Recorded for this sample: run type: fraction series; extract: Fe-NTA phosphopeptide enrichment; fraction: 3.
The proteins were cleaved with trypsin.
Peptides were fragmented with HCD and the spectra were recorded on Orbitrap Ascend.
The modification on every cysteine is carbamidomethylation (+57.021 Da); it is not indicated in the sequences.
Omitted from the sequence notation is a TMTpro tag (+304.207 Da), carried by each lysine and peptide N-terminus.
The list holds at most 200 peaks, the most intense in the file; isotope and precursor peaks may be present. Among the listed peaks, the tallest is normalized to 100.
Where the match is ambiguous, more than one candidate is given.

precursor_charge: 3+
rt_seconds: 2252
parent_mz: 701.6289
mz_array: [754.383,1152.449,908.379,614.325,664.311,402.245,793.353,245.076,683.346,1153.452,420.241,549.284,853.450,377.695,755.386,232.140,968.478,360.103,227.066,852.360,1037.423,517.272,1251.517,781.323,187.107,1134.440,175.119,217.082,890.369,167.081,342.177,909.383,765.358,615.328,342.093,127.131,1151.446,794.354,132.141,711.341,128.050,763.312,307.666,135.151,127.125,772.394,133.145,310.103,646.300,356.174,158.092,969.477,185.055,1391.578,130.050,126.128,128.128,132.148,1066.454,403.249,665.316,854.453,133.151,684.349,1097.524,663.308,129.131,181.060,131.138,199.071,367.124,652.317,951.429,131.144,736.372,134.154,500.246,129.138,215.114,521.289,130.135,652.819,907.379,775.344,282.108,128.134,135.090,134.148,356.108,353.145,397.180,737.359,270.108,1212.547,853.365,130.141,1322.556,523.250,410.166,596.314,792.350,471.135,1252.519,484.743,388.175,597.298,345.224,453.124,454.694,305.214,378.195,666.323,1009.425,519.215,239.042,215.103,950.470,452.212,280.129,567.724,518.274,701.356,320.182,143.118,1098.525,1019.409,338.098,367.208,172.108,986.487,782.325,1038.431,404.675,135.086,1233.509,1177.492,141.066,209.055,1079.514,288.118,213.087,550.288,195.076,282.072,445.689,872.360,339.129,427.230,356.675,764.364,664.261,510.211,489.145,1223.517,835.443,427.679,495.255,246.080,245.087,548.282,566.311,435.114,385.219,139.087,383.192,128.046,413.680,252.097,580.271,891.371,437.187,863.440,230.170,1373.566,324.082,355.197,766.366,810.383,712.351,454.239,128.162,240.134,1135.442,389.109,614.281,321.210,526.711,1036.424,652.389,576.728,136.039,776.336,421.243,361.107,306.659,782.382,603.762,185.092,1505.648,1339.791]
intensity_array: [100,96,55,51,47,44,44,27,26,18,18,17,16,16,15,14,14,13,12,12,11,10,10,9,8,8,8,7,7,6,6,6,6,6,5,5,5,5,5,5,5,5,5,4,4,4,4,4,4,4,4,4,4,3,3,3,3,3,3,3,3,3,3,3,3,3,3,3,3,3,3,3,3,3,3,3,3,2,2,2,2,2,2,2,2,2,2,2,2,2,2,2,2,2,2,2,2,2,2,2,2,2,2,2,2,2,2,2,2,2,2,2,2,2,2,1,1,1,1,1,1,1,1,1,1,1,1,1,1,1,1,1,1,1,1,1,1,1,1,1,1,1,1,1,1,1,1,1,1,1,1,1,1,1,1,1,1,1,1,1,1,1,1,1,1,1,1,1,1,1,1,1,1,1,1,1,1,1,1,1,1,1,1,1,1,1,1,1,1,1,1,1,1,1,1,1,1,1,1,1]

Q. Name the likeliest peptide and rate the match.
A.
- DEDEDEDVAS[+79.9663]PDGLGR (confidence 0.99)

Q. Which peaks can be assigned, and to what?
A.
175.119: y1
232.140: y2
345.224: y3
402.245: y4
517.272: y5
614.325: y6
307.666: y6(2+)
781.323: y7
852.360: y8
951.429: y9
1066.454: y10
420.241: b1
549.284: b2
664.311: b3
793.353: b4
908.379: b5
1037.423: b6
1152.449: b7
1251.517: b8
1322.556: b9
158.092: y1-NH3
215.114: y2-NH3
385.219: y4-NH3
500.246: y5-NH3
596.314: y6-H2O
597.298: y6-NH3
683.346: y7-H3PO4
763.312: y7-H2O
342.177: y7-H3PO4(2+)
754.383: y8-H3PO4
377.695: y8-H3PO4(2+)
853.450: y9-H3PO4
427.230: y9-H3PO4(2+)
968.478: y10-H3PO4
484.743: y10-H3PO4(2+)
1097.524: y11-H3PO4
1177.492: y11-H2O
1212.547: y12-H3PO4
646.300: b3-H2O
775.344: b4-H2O
890.369: b5-H2O
1019.409: b6-H2O
1134.440: b7-H2O
1233.509: b8-H2O
1391.578: b10-H3PO4
521.289: a2
765.358: a4
1009.425: a6
1223.517: a8
185.092: int. PD-CO
187.107: int. DV-CO
213.087: int. PD
215.103: int. DV
217.082: int. ED-CO
227.066: int. ED-H2O
239.042: int. AS[+79.9663]
245.076: int. ED
270.108: int. PDG
342.093: int. DED-H2O
360.103: int. DED
383.192: int. PDGL
489.145: int. EDED
305.214: cleaved tag
126.128: reporter
127.125: reporter
127.131: reporter
128.128: reporter
128.134: reporter
129.131: reporter
129.138: reporter
130.135: reporter
130.141: reporter
131.138: reporter
131.144: reporter
132.141: reporter
132.148: reporter
133.145: reporter
133.151: reporter
134.148: reporter
134.154: reporter
135.151: reporter
246.080: int. ED M+1
361.107: int. DED M+1
378.195: y8-H3PO4(2+) M+1
403.249: y4 M+1
421.243: b1 M+1
518.274: y5 M+1
550.288: b2 M+1
615.328: y6 M+1
665.316: b3 M+1
666.323: b3 M+2
684.349: y7-H3PO4 M+1
755.386: y8-H3PO4 M+1
766.366: a4 M+1
782.325: y7 M+1
794.354: b4 M+1
853.365: y8 M+1
854.453: y9-H3PO4 M+1
891.371: b5-H2O M+1
909.383: b5 M+1
969.477: y10-H3PO4 M+1
1038.431: b6 M+1
1098.525: y11-H3PO4 M+1
1135.442: b7-H2O M+1
1153.452: b7 M+1
1252.519: b8 M+1